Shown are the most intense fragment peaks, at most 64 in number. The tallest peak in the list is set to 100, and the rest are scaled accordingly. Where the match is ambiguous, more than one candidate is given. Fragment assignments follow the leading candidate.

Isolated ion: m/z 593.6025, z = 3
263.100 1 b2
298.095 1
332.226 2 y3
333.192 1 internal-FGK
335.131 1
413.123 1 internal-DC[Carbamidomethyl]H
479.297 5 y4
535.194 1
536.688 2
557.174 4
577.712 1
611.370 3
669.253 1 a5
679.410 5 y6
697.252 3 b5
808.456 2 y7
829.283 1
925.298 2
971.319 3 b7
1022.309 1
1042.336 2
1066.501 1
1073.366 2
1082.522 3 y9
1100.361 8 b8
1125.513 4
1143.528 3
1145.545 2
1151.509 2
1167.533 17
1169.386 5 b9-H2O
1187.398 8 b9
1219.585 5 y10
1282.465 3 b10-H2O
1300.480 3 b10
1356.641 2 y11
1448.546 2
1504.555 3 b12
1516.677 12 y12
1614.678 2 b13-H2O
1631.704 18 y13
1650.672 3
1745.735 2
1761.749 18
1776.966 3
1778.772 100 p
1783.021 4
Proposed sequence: FDC[Carbamidomethyl]HHC[Carbamidomethyl]NESLFGKK
Reliability: very high, 99%
Mods: carbamidomethylation on C3 and carbamidomethylation on C6
Calculated mass: 1777.7665 Da
Precursor mass error: +10.8 ppm
Intensity explained: 71%
Backbone bonds with an ion: 11 of 13
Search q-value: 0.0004

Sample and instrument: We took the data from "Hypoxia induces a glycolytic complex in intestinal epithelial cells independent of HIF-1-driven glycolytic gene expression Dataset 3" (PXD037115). The sample analysed here came from Homo sapiens. Recorded for this sample: strain: Caco-2; material: cells. Peptides were generated by digestion with trypsin. The spectra were recorded on Q Exactive. The peak lists were processed by MaxQuant, which moves fragments of known charge to their 1+ m/z.